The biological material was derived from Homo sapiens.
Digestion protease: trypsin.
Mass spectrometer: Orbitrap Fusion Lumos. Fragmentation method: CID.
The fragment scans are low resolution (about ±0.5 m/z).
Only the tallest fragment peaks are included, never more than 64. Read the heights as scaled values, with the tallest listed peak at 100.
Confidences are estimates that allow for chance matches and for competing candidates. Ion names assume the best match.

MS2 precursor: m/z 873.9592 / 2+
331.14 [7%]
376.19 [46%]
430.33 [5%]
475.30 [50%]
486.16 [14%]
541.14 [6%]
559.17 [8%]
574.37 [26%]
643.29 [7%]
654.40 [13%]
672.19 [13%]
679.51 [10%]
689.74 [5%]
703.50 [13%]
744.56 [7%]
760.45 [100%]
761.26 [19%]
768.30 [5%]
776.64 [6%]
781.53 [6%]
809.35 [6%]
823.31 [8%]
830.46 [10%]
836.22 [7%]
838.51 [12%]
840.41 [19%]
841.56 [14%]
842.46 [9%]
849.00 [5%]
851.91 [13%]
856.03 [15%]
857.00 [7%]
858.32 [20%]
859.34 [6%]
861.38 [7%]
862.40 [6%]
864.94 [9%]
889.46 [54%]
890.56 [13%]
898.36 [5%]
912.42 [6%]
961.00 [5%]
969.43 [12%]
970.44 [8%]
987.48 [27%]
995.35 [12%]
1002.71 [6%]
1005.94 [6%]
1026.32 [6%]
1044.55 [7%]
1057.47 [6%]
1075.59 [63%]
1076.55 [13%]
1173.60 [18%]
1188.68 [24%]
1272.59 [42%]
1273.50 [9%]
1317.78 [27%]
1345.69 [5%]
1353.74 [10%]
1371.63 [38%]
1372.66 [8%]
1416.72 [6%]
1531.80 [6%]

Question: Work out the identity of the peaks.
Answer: y1 +K(tmt) (376.19) | y2 +V (475.30) | y3 +V (574.37) | y4 +E (703.50) | y5 +G (760.45) | y6 +E (889.46) | y7 +W (1075.59) | y8 +L (1188.68) | y9 +E (1317.78) | y10 +V (1416.72) | y11 +D (1531.80) | b3 +SQD (331.14) | b4 +V (430.33) | b5 +E (559.17) | b6 +L (672.19) | b7 +W (858.32) | b8 +E (987.48) | b9 +G (1044.55) | b10 +E (1173.60) | b11 +V (1272.59) | b12 +V (1371.63) | b5-H2O (541.14) | b6-H2O (654.40) | b7-H2O (840.41) | b8-H2O (969.43) | b9-H2O (1026.32) | b12-H2O (1353.74) | y12 2+ or a7 (830.46) | prec-H2O 2+ (864.94) | y5 isotope (761.26) | b7 isotope (859.34) | y6 isotope (890.56) | y7 isotope (1076.55) | b11 isotope (1273.50) | b12 isotope (1372.66)

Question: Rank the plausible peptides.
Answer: SQDVELWEGEVVK(tmt) (99%)

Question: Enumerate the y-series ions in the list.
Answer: y1, y2, y3, y4, y5, y6, y7, y8, y9, y10 and y11.

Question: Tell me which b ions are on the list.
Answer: b3, b4, b5, b6, b7, b8, b9, b10, b11 and b12.

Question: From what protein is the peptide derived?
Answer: LIM domain and actin-binding protein 1 (LIMA1, Q9UHB6), residues 726 to 738.

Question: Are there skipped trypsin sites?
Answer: No missed cleavages.